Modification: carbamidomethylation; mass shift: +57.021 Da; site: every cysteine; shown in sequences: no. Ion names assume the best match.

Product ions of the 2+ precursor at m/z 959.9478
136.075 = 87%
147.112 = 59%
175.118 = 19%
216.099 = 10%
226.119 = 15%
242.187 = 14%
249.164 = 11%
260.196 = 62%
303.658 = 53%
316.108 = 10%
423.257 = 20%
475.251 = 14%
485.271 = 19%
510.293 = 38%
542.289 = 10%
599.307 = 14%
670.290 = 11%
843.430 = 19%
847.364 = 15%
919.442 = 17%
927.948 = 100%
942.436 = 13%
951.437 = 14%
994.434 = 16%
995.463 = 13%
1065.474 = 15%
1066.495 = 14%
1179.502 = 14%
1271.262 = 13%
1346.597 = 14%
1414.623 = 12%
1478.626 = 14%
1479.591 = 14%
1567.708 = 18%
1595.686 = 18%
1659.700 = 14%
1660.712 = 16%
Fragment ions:
147.11,y1
260.20,y2
423.26,y3
510.29,y4
316.11,b3
847.36,b7
994.43,b8
1065.47,b9
1179.50,b10
1659.70,b14
242.19,y2-18
1478.63,b13-18
1479.59,b13-17
927.95,parent-64^2
951.44,parent-17^2
216.10,NT internal
136.08,Y immonium
1660.71,b14 13C
Possible sequences:
  DAEM[+15.9949]DRIFANTESYLK (high)
PTMs: oxidation on M4
Formula: C82H127N21O30S
Share of listed intensity explained: 63%
Bond coverage: 9 of 15
Residues whose order the peaks leave open: D1-E3, M4-I7, T11-E12

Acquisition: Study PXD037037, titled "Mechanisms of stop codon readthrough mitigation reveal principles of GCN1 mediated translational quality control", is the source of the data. Species in the dataset: Caenorhabditis elegans and Homo sapiens. The peptides come from proteins digested with trypsin. Precursors were fragmented using HCD; instrument: Q Exactive HF.